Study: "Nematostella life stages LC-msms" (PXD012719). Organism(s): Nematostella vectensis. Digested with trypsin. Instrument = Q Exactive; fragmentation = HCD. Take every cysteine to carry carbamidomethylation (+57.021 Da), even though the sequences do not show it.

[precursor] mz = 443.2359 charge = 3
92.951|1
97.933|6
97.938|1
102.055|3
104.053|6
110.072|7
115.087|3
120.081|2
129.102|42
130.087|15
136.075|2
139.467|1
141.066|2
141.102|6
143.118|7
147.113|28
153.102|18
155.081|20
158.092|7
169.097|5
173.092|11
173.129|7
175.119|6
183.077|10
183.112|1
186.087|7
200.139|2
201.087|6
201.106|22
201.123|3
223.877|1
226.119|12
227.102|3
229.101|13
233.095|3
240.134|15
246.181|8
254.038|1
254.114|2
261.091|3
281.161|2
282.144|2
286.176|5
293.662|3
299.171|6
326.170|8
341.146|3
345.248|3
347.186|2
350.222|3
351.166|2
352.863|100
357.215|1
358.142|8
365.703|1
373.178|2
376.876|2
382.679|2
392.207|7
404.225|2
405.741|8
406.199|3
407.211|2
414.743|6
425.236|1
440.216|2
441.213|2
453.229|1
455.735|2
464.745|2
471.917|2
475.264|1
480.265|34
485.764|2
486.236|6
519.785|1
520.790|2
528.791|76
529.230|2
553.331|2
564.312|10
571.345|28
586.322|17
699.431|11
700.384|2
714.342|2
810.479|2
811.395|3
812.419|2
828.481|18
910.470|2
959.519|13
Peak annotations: 147.113 is y1+; 246.181 is y2+; 345.248 is y3+; 173.129 is y3++; 571.345 is y5+; 286.176 is y5++; 699.431 is y6+; 350.222 is y6++; 828.481 is y7+; 414.743 is y7++; 959.519 is y8+; 480.265 is y8++; 528.791 is y9++; 352.863 is y9+++; 564.312 is y10++; 201.087 is b2+; 129.102 is y1-H2O+; 130.087 is y1-NH3+; 553.331 is y5-H2O+; 810.479 is y7-H2O+; 405.741 is y7-H2O++; 519.785 is y9-H2O++; 183.077 is b2-H2O+; 254.114 is b3-H2O+; 351.166 is b4-H2O+; 102.055 is a1+; 173.092 is a2+; 141.102 is internal AP-CO; 169.097 is internal AP; 201.106 is internal PM-CO; 227.102 is internal PE; 229.101 is internal PM; 233.095 is internal ME-CO; 240.134 is internal AAP; 261.091 is internal ME; 326.170 is internal PEV; 358.142 is internal PME; 425.236 is internal PEVV; 486.236 is internal PMEK; 104.053 is Imm-M
Leading candidate: EAAPMEKPEVVK (secure, 99%)
Molecular formula: C58H98N14O19S; Backbone bonds with an ion: 9 of 11; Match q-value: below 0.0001; Protein: 40S ribosomal protein S15 (NEMVEDRAFT_v1g181408, A7RS93); Location: 70-81; Precursor neutral mass: 1326.686 Da